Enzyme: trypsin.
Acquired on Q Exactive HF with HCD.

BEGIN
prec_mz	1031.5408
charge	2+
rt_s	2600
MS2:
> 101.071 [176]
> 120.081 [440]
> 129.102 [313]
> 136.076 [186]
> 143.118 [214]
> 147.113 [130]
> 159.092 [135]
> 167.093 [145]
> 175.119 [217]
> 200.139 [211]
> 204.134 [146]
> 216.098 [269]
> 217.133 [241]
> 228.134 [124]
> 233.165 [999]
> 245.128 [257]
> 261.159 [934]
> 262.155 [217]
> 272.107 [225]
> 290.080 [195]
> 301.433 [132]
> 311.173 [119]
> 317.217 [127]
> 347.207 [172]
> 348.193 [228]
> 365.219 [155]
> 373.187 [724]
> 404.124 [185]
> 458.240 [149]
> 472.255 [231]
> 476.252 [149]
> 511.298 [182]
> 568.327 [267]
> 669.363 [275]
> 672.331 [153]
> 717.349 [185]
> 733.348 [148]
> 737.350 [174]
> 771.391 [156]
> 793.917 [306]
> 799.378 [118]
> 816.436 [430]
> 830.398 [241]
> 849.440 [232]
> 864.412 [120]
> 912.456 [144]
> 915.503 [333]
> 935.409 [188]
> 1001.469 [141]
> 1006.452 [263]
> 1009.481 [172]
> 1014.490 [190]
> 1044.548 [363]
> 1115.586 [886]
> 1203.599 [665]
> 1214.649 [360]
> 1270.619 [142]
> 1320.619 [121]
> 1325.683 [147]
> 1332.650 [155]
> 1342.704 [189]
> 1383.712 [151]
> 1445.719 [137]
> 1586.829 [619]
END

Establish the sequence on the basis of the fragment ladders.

The precursor is at m/z 1031.5408, its charge is 2+, and its neutral mass is 2061.067 Da.

y ions in order from the C-terminus, measured from water plus a proton (19.018):
y1 147.113: +128.095 = K
y2 204.134: +57.021 = G
y3 317.217: +113.083 = L/I
y4 511.298: +194.081 = H(+57.02)
y5 568.327: +57.029 = G
y6 669.363: +101.036 = T
y7 816.436: +147.073 = F
y8 915.503: +99.067 = V
y9 1044.548: +129.045 = E
y10 1115.586: +71.038 = A
y11 1214.649: +99.063 = V
y12 1342.704: +128.055 = Q
y14 1586.829: +244.125 = a gap consistent with F + P, or L/I + M
Mass difference, last y ion to MH+: 475.25 = a gap that this step does not resolve

b ladder (N-terminus first), start = proton (1.007):
b2 261.159: +260.152 = a gap consistent with F + L/I
b3 348.193: +87.034 = S
b4 476.252: +128.059 = Q

So far the sequence reads [260.152 Da]SQ[244.125 Da]QVAEVFTGH[Carbamidomethyl]LGK, with masses in place of the unread parts. I and L are not distinguished.

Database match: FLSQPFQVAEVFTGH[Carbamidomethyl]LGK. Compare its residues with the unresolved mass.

260.152: FL, 260.152 by calculation
244.125: PF, 244.121 by calculation
Calculated mass 2061.068 Da; observed 2061.067 Da.

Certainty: 90%
Peak assignments:
147.113 → y1
204.134 → y2
317.217 → y3
511.298 → y4
568.327 → y5
669.363 → y6
816.436 → y7
915.503 → y8
1044.548 → y9
1115.586 → y10
1214.649 → y11
1342.704 → y12
1586.829 → y14
793.917 → y14^2+
261.159 → b2
348.193 → b3
476.252 → b4
129.102 → y1-18
1325.683 → y12-17
849.440 → y15-17^2+
458.240 → b4-18
233.165 → a2
200.139 → internal QV-28
216.098 → internal SQ
217.133 → internal PF-28
228.134 → internal QV
245.128 → internal PF
373.187 → internal QPF
472.255 → internal PFQV
672.331 → internal PFQVAE
101.071 → Q immonium
120.081 → F immonium